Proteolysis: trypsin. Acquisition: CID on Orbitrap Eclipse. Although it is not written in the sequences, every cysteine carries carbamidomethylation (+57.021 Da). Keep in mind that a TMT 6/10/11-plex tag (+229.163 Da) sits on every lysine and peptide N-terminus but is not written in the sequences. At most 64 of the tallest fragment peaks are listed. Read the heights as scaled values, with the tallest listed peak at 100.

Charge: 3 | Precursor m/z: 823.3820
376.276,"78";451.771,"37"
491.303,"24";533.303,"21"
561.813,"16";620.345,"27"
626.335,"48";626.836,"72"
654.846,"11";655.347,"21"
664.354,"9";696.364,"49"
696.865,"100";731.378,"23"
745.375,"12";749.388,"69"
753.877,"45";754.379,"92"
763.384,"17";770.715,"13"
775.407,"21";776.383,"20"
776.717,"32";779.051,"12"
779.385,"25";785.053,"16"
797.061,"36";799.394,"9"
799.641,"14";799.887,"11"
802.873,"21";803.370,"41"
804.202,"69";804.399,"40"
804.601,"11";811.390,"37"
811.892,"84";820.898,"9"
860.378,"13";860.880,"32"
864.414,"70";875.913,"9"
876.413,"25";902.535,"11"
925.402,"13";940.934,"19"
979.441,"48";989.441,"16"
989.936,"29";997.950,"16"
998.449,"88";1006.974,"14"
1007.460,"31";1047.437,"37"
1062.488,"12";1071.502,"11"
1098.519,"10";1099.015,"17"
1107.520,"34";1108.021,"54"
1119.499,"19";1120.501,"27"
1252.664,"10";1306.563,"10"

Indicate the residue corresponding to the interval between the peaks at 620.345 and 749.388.
They sit 129.043 apart, and that matches glutamate (E) (residue mass 129.043).

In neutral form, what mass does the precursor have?
The expression (m/z − 1.00728) × 3 evaluates to 2467.124 Da.

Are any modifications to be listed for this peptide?
Yes, the peptide has phosphorylation on T9.

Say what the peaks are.
  376.276 y1
  626.836 b7²⁺ M+1
  864.414 y5
  749.388 y4
  696.364 b9-H3PO4²⁺
  626.335 b7²⁺
  979.441 y6
  753.877 b10-H3PO4²⁺
  803.370 b10²⁺ M+1
  451.771 b4²⁺
  811.390 b11-H3PO4²⁺
  620.345 y3
  491.303 y2
  731.378 y4-H2O
  802.873 b10²⁺
  533.303 b5²⁺
  1119.499 y8-H3PO4
  561.813 b6²⁺
  997.950 b14-H3PO4²⁺
  860.378 b11²⁺
  1062.488 y7-H3PO4
  902.535 b4
  654.846 b8²⁺
  875.913 b12-H3PO4²⁺

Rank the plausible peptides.
EKGEYGEGT[Phospho]DDEEDK
Confidence: 98%

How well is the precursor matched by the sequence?
Calculation gives m/z 823.3822, hence an error of -0.3 ppm.